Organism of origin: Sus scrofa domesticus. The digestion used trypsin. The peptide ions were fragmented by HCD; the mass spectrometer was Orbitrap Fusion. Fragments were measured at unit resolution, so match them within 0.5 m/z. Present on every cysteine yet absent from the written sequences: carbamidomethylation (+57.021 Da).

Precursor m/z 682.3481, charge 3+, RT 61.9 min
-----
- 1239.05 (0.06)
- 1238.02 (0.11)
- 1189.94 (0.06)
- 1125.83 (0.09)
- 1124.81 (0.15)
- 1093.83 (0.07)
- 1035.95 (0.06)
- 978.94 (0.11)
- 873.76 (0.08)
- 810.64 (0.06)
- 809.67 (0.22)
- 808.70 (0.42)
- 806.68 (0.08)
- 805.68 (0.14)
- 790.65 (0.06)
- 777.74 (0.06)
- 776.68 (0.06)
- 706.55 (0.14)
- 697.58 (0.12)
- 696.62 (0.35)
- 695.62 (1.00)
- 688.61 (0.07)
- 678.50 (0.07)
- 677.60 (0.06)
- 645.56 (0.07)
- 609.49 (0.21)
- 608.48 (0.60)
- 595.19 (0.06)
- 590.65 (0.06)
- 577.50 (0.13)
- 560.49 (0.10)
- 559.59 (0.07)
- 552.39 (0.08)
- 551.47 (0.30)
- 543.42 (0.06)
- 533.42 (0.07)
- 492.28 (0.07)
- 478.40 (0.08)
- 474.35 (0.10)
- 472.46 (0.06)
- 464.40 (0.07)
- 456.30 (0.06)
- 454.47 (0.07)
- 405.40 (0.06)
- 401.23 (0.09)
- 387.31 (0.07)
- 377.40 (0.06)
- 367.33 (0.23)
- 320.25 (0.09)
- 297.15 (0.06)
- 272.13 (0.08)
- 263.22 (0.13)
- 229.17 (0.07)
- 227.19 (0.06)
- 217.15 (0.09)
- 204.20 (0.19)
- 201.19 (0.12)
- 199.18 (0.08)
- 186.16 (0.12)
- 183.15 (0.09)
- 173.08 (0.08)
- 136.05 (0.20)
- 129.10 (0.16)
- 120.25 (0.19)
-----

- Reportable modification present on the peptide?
  No, there is none to report.

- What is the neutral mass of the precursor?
  2044.022 Da, which is the difference m/z − 1.00728 multiplied by 3.

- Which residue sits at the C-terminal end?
  Lysine, symbol K.

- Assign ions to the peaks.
  204.20 -> y2; 367.33 -> y3; 454.47 -> y4; 551.47 -> y5; 608.48 -> y6; 695.62 -> y7; 808.70 -> y8; 978.94 -> y10; 1093.83 -> y11; 478.40 -> b4; 577.50 -> b5; 706.55 -> b6; 805.68 -> b7; 1124.81 -> b10; 1238.02 -> b11; 533.42 -> y5-H2O; 677.60 -> y7-H2O; 790.65 -> y8-H2O; 559.59 -> b5-H2O; 560.49 -> b5-NH3; 688.61 -> b6-H2O; 186.16 -> b2 or y2-H2O; 120.25 -> immonium F; 136.05 -> immonium Y; 552.39 -> y5 iso1; 609.49 -> y6 iso1; 696.62 -> y7 iso1; 806.68 -> b7 iso1; 809.67 -> y8 iso1; 1125.83 -> b10 iso1; 1239.05 -> b11 iso1

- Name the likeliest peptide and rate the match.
  GKEYVEVFDGLLSGPSYGK
Assignment confidence: 0.99

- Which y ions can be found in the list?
  y2, y3, y4, y5, y6, y7, y8, y10 and y11.

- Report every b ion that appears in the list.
  b4, b5, b6, b7, b10 and b11.